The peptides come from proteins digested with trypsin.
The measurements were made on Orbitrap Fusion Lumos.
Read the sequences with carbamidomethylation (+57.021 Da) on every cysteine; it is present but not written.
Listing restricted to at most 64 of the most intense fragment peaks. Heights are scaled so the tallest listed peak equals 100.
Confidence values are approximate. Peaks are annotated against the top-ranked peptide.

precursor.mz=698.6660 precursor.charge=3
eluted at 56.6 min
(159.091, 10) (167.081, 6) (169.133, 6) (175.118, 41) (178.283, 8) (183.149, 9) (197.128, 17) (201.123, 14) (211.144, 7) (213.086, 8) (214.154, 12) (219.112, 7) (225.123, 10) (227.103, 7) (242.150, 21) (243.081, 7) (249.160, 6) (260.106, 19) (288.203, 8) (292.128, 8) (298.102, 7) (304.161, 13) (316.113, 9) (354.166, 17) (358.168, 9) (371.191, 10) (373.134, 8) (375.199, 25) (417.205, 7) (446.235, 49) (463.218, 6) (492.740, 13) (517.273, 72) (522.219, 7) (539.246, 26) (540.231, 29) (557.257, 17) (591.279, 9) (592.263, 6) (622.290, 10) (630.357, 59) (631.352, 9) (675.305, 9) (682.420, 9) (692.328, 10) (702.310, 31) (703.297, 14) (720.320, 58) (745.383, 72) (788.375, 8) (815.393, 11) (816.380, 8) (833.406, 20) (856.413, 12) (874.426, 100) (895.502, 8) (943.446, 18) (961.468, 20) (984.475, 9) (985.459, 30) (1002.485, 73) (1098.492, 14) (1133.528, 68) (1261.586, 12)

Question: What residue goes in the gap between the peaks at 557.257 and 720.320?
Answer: With a residue mass of 163.063, tyrosine (Y) matches the gap of 163.063.

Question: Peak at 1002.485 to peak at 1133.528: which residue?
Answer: The peaks are 131.043 apart, matching methionine (M) with residue mass 131.040.

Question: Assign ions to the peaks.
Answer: 175.118 = y1+ +R, 304.161 = y2+ +E, 375.199 = y3+ +A, 446.235 = y4+ +A, 517.273 = y5+ +A, 630.357 = y6+ +L, 745.383 = y7+ +D, 874.426 = y8+ +E, 1002.485 = y9+ +Q, 1133.528 = y10+ +M, 1261.586 = y11+ +Q, 242.150 = b2+ +QL, 371.191 = b3+ +E, 557.257 = b5+ +AD, 720.320 = b6+ +Y, 833.406 = b7+ +L, 961.468 = b8+ +Q, 358.168 = y3-NH3+, 856.413 = y8-H2O+, 984.475 = y9-H2O+, 985.459 = y9-NH3+, 492.740 = y9-H2O++, 622.290 = y11-H2O++, 225.123 = b2-NH3+, 354.166 = b3-NH3+, 539.246 = b5-H2O+, 540.231 = b5-NH3+, 702.310 = b6-H2O+, 703.297 = b6-NH3+, 815.393 = b7-H2O+, 816.380 = b7-NH3+, 943.446 = b8-H2O+, 214.154 = a2+, 692.328 = a6+, 260.106 = internal QM, 298.102 = internal EAD-H2O, 316.113 = internal EAD, 373.134 = internal QED, 463.218 = internal ADYL

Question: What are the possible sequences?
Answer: QLEADYLQMQEDLAAAER (prob. 99%)

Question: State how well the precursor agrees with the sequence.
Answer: With a calculated m/z of 698.6651, the error comes to +1.3 ppm.

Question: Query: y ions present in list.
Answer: y1, y2, y3, y4, y5, y6, y7, y8, y9, y10 and y11.